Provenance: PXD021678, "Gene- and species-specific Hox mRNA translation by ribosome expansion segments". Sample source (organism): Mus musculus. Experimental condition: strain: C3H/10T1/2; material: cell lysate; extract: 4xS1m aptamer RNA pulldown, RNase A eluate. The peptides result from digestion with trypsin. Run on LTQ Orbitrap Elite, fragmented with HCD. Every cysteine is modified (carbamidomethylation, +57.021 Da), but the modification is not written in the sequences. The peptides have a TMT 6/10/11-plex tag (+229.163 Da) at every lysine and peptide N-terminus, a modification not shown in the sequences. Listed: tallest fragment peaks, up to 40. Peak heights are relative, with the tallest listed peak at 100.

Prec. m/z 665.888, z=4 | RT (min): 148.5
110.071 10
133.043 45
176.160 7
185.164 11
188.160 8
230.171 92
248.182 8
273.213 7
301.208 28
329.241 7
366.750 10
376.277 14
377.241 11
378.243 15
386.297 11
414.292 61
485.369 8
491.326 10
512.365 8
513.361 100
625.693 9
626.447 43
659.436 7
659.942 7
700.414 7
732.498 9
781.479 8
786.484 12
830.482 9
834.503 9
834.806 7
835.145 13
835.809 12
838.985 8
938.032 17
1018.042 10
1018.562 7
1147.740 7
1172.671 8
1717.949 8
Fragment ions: 133.043 immonium C(cam), 230.171 tag ion, 273.213 a1, 301.208 b1, 366.750 y4++, 376.277 y1, 386.297 a2, 414.292 b2, 485.369 a3, 513.361 b3, 625.693 y12+++, 626.447 b4, 659.436 y7++, 659.942 y7++ iso1, 732.498 y4, 781.479 y9++, 786.484 b5, 838.985 y10++, 938.032 y12++, 1018.042 y13++
Top candidate: AIVICPTDEDLKDRTVK
Confidence: 0.99
Molecular formula: C108[13C]12H205N26[15N]3O35S | Theoretical neutral mass: 2659.5187 Da | Bonds covered: 10 of 16 | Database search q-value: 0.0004 | Protein match: Heterogeneous nuclear ribonucleoprotein U-like protein 1 (Hnrnpul1, Q8VDM6) | Residues the ladder does not order: P6-T7, E9-D10, L11-D13, R14-V16